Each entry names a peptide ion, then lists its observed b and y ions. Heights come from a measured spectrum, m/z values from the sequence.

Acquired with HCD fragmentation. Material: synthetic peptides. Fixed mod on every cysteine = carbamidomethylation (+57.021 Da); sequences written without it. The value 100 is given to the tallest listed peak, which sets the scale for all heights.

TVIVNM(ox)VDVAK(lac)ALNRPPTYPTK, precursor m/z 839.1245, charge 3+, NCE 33
mz:147.113 ab:22 [y1];
mz:201.123 ab:100 [b2];
mz:248.160 ab:6 [y2];
mz:314.207 ab:49 [b3];
mz:345.213 ab:41 [y3];
mz:413.276 ab:5 [b4];
mz:508.277 ab:9 [y4];
mz:729.409 ab:9 [y12 2+];
mz:764.928 ab:21 [y13 2+];
mz:803.430 ab:28 [y7];
mz:814.462 ab:22 [y14 2+];
mz:871.975 ab:59 [y15 2+];
mz:921.510 ab:42 [y16 2+];
mz:959.531 ab:10 [y8];
mz:995.027 ab:12 [y17 2+];
mz:1052.049 ab:36 [y18 2+];
mz:1073.574 ab:21 [y9];
mz:1101.583 ab:24 [y19 2+];
mz:1158.125 ab:8 [y20 2+];
mz:1186.658 ab:22 [y10];
mz:1257.695 ab:41 [y11];
mz:1457.811 ab:22 [y12];
mz:1528.848 ab:26 [y13];
mz:1627.917 ab:6 [y14];
mz:1742.944 ab:12 [y15];
mz:1842.012 ab:3 [y16]

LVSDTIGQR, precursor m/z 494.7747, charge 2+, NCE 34
mz:175.119 ab:13 [y1];
mz:213.160 ab:12 [b2];
mz:300.192 ab:1 [b3];
mz:303.178 ab:2 [y2];
mz:360.199 ab:9 [y3];
mz:415.219 ab:1 [b4];
mz:473.283 ab:6 [y4];
mz:516.266 ab:1 [b5];
mz:574.331 ab:23 [y5];
mz:629.350 ab:1 [b6];
mz:689.358 ab:9 [y6];
mz:776.390 ab:100 [y7];
mz:875.458 ab:10 [y8]

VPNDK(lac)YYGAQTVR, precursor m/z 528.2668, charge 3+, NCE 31
mz:175.119 ab:60 [y1];
mz:197.128 ab:15 [b2];
mz:274.187 ab:10 [y2];
mz:287.669 ab:1 [y5 2+];
mz:311.171 ab:11 [b3];
mz:313.661 ab:6 [b5 2+];
mz:375.235 ab:46 [y3];
mz:397.711 ab:1 [y7 2+];
mz:476.724 ab:1 [b7 2+];
mz:503.294 ab:71 [y4];
mz:574.331 ab:23 [y5];
mz:626.314 ab:50 [b5];
mz:631.352 ab:100 [y6];
mz:655.307 ab:17 [b11 2+];
mz:789.378 ab:44 [b6];
mz:794.416 ab:25 [y7];
mz:1009.463 ab:10 [b8];
mz:1080.500 ab:1 [b9]

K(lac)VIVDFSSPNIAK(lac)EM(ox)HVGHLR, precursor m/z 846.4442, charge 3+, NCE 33
mz:175.119 ab:99 [y1];
mz:288.203 ab:20 [y2];
mz:300.192 ab:100 [b2];
mz:413.276 ab:69 [b3];
mz:425.262 ab:9 [y3];
mz:482.283 ab:53 [y4];
mz:718.411 ab:23 [y6];
mz:795.414 ab:38 [y13 2+];
mz:838.930 ab:21 [y14 2+];
mz:865.446 ab:16 [y7];
mz:994.489 ab:28 [y8];
mz:1194.605 ab:18 [y9];
mz:1265.642 ab:56 [y10];
mz:1589.822 ab:14 [y13]

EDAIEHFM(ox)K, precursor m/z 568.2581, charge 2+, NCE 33
mz:147.113 ab:85 [y1];
mz:245.077 ab:85 [b2];
mz:294.148 ab:36 [y2];
mz:316.114 ab:64 [b3];
mz:410.705 ab:15 [y6 2+];
mz:441.217 ab:57 [y3];
mz:446.223 ab:24 [y7 2+];
mz:503.737 ab:17 [y8 2+];
mz:578.276 ab:73 [y4];
mz:695.299 ab:8 [b6];
mz:707.318 ab:100 [y5];
mz:820.402 ab:44 [y6];
mz:842.368 ab:10 [b7];
mz:891.439 ab:27 [y7];
mz:989.403 ab:58 [b8];
mz:1006.466 ab:12 [y8]

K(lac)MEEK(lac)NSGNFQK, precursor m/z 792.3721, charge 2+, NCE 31
mz:147.113 ab:68 [y1];
mz:275.171 ab:42 [y2];
mz:332.164 ab:61 [b2];
mz:422.240 ab:42 [y3];
mz:461.206 ab:75 [b3];
mz:497.751 ab:5 [y8 2+];
mz:536.283 ab:23 [y4];
mz:590.249 ab:34 [b4];
mz:593.304 ab:50 [y5];
mz:655.290 ab:3 [b10 2+];
mz:680.336 ab:69 [y6];
mz:692.314 ab:13 [y11 2+];
mz:719.319 ab:6 [b11 2+];
mz:790.365 ab:10 [b5];
mz:794.379 ab:94 [y7];
mz:904.408 ab:3 [b6];
mz:991.440 ab:7 [b7];
mz:994.495 ab:60 [y8];
mz:1048.462 ab:5 [b8];
mz:1123.538 ab:73 [y9];
mz:1252.580 ab:100 [y10];
mz:1383.621 ab:31 [y11]

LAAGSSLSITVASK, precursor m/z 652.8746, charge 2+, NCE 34
mz:147.113 ab:18 [y1];
mz:234.145 ab:31 [y2];
mz:305.182 ab:28 [y3];
mz:453.269 ab:2 [y9 2+];
mz:505.298 ab:35 [y5];
mz:618.382 ab:8 [y6];
mz:705.414 ab:41 [y7];
mz:818.498 ab:11 [y8];
mz:905.530 ab:100 [y9]

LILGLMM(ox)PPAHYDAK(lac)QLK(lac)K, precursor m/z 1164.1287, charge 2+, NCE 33
mz:147.113 ab:16 [y1];
mz:227.175 ab:49 [b2];
mz:347.229 ab:84 [y2];
mz:397.281 ab:64 [b4];
mz:460.313 ab:25 [y3];
mz:510.365 ab:21 [b5];
mz:588.372 ab:15 [y4];
mz:641.405 ab:19 [b6];
mz:770.412 ab:49 [y12 2+];
mz:859.525 ab:29 [y6];
mz:965.992 ab:6 [y15 2+];
mz:974.552 ab:14 [y7];
mz:994.503 ab:9 [y16 2+];
mz:1137.615 ab:18 [y8];
mz:1274.674 ab:17 [y9];
mz:1442.764 ab:24 [y11];
mz:1539.817 ab:100 [y12];
mz:1686.852 ab:11 [y13]

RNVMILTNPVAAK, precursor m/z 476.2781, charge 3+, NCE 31
mz:145.097 ab:15 [y3 2+];
mz:147.113 ab:100 [y1];
mz:218.150 ab:7 [y2];
mz:243.158 ab:9 [y5 2+];
mz:271.151 ab:32 [b2];
mz:289.187 ab:20 [y3];
mz:300.179 ab:8 [y6 2+];
mz:307.676 ab:2 [b5 2+];
mz:364.218 ab:10 [b6 2+];
mz:370.220 ab:40 [b3];
mz:388.255 ab:14 [y4];
mz:463.787 ab:2 [y9 2+];
mz:471.763 ab:6 [b8 2+];
mz:485.308 ab:51 [y5];
mz:501.260 ab:91 [b4];
mz:529.307 ab:3 [y10 2+];
mz:599.351 ab:28 [y6];
mz:605.342 ab:2 [b11 2+];
mz:614.344 ab:67 [b5];
mz:700.399 ab:35 [y7];
mz:727.428 ab:22 [b6];
mz:813.483 ab:40 [y8];
mz:828.476 ab:7 [b7];
mz:942.519 ab:1 [b8];
mz:1039.572 ab:2 [b9]

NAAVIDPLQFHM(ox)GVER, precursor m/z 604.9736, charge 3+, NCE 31
mz:175.119 ab:76 [y1];
mz:186.087 ab:80 [b2];
mz:257.124 ab:58 [b3];
mz:304.162 ab:4 [y2];
mz:356.193 ab:10 [b4];
mz:372.677 ab:3 [y6 2+];
mz:403.230 ab:1 [y3];
mz:446.211 ab:2 [y7 2+];
mz:460.251 ab:9 [y4];
mz:469.277 ab:7 [b5];
mz:510.240 ab:20 [y8 2+];
mz:566.782 ab:5 [y9 2+];
mz:584.304 ab:7 [b6];
mz:607.287 ab:11 [y5];
mz:615.308 ab:100 [y10 2+];
mz:672.822 ab:18 [y11 2+];
mz:681.357 ab:4 [b7];
mz:729.364 ab:9 [y12 2+];
mz:744.346 ab:9 [y6];
mz:778.898 ab:16 [y13 2+];
mz:814.417 ab:11 [y14 2+];
mz:891.414 ab:18 [y7];
mz:922.499 ab:2 [b9];
mz:1019.473 ab:16 [y8];
mz:1069.568 ab:3 [b10];
mz:1229.609 ab:6 [y10];
mz:1457.721 ab:1 [y12]

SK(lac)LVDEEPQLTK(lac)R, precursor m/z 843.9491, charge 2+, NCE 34
mz:175.119 ab:16 [y1];
mz:288.155 ab:100 [b2];
mz:375.235 ab:6 [y2];
mz:401.239 ab:58 [b3];
mz:407.743 ab:1 [y6 2+];
mz:476.283 ab:12 [y3];
mz:500.308 ab:3 [b4];
mz:589.367 ab:6 [y4];
mz:615.335 ab:1 [b5];
mz:717.425 ab:3 [y5];
mz:814.478 ab:77 [y6];
mz:943.521 ab:22 [y7];
mz:1072.563 ab:30 [y8];
mz:1187.590 ab:58 [y9];
mz:1286.659 ab:46 [y10];
mz:1399.743 ab:35 [y11]

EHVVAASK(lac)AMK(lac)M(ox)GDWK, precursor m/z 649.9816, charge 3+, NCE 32
mz:147.113 ab:100 [y1];
mz:233.126 ab:11 [b4 2+];
mz:267.109 ab:62 [b2];
mz:304.164 ab:1 [b6 2+];
mz:333.192 ab:35 [y2];
mz:366.177 ab:14 [b3];
mz:426.700 ab:2 [y6 2+];
mz:465.246 ab:10 [b4];
mz:483.256 ab:1 [b9 2+];
mz:505.241 ab:27 [y4];
mz:527.738 ab:1 [y8 2+];
mz:536.283 ab:16 [b5];
mz:607.320 ab:52 [b6];
mz:648.834 ab:4 [b11 2+];
mz:652.276 ab:13 [y5];
mz:671.312 ab:2 [y10 2+];
mz:694.352 ab:23 [b7];
mz:742.350 ab:17 [y12 2+];
mz:808.376 ab:1 [b14 2+];
mz:852.392 ab:30 [y6];
mz:894.468 ab:6 [b8];
mz:965.505 ab:9 [b9];
mz:983.432 ab:24 [y7];
mz:1054.470 ab:17 [y8]

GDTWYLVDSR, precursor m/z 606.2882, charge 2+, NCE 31
mz:173.056 ab:7 [b2];
mz:175.119 ab:28 [y1];
mz:262.151 ab:82 [y2];
mz:274.103 ab:18 [b3];
mz:376.701 ab:1 [y6 2+];
mz:377.178 ab:21 [y3];
mz:460.183 ab:3 [b4];
mz:469.740 ab:1 [y7 2+];
mz:476.246 ab:28 [y4];
mz:589.330 ab:71 [y5];
mz:623.246 ab:3 [b5];
mz:752.394 ab:100 [y6];
mz:938.473 ab:23 [y7];
mz:1039.521 ab:1 [y8]